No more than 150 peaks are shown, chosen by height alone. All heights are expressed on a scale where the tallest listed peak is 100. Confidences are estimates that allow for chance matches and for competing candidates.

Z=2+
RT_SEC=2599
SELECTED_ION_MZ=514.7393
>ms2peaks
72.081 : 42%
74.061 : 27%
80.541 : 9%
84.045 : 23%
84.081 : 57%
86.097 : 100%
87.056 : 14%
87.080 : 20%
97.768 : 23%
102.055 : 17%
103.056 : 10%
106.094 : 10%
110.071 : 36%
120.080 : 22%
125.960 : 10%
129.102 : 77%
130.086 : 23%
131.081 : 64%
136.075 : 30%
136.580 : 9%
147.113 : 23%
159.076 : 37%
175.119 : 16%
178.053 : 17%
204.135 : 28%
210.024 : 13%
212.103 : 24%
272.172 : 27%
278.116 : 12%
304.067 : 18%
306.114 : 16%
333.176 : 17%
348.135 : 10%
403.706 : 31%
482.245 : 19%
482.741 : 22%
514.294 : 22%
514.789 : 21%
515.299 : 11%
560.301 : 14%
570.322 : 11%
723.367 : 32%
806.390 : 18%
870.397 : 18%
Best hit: SAM(ox)YNLEGK
Certainty: confident, 99%
Bonds covered: 6 of 8
Neutral mass: 1027.464 Da
Order taken from the database: S1-A2, N5-L6
Matched peaks: 147.113 (y1) | 204.135 (y2) | 333.176 (y3) | 560.301 (y5) | 723.367 (y6) | 870.397 (y7) | 159.076 (b2) | 306.114 (b3) | 129.102 (y1-H2O) | 130.086 (y1-NH3) | 131.081 (a2) | 278.116 (a3) | 482.741 (precursor-CH4SO++) | 84.045 (Imm-E-H2O) | 84.081 (Imm-K-NH3) | 86.097 (Imm-L/I) | 87.056 (Imm-N) | 102.055 (Imm-E) | 136.075 (Imm-Y)

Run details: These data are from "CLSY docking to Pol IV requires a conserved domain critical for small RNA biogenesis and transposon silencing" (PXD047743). The sample comes from Arabidopsis thaliana. Experimental condition: material: flowers, immunoprecipitated. Cleaved with trypsin. Data were collected on Q Exactive.